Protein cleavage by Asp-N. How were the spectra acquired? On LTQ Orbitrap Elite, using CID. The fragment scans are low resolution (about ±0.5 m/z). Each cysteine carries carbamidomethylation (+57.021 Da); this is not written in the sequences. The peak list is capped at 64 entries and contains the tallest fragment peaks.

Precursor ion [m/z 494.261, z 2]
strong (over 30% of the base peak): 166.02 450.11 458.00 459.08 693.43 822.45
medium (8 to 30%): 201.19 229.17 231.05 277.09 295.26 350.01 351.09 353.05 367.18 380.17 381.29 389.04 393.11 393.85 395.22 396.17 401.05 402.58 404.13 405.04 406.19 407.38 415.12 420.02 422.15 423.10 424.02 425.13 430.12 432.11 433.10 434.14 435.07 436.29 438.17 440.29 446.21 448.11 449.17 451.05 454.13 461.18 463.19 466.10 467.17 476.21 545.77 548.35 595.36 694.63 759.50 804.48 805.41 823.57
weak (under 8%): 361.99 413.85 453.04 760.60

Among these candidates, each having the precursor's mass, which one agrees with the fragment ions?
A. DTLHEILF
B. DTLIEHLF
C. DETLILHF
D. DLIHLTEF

D: DLIHLTEF. Matched ions (b and y): 4 for A, 4 for B, 4 for C and 9 for D.

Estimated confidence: 99%
Labelled peaks: y1 (166.02); y2 (295.26); y3 (396.17); y6 (759.50); b2 (229.17); b6 (693.43); b7 (822.45); b7-H2O (804.48); a2 (201.19); y6 iso1 (760.60); b7-H2O iso1 (805.41); b7 iso1 (823.57)